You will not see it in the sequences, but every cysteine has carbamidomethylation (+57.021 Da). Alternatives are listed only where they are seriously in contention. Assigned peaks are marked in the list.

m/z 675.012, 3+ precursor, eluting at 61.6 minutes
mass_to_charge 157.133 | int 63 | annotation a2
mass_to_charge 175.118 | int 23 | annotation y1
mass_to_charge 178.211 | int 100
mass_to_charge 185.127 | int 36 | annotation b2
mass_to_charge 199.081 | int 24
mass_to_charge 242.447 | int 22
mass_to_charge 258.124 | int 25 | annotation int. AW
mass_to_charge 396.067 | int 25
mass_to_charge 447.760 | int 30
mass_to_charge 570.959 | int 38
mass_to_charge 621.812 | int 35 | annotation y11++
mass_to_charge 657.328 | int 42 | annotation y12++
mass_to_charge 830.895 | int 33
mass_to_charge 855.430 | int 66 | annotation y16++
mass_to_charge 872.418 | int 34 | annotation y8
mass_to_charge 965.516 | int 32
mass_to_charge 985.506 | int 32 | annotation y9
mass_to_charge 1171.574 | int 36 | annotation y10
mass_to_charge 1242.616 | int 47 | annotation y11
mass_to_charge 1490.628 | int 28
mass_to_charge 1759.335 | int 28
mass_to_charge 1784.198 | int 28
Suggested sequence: ALEPGELAAWLSEHSLGSR, probability 90%
Modified residues: none
Chemical formula: C89H139N25O29
Monoisotopic mass: 2022.0171 Da
Bond coverage: 8 of 18
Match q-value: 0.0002
Protein: DNA polymerase I (polA, I7G3P9)
Protein positions: 324-342
Protein's organism: Mycolicibacterium smegmatis
Observed mass: 2022.014 Da

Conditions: The material is from Mycolicibacterium smegmatis. Enzymatic digestion was performed using trypsin. How were the spectra acquired? On Orbitrap Fusion Lumos, using HCD.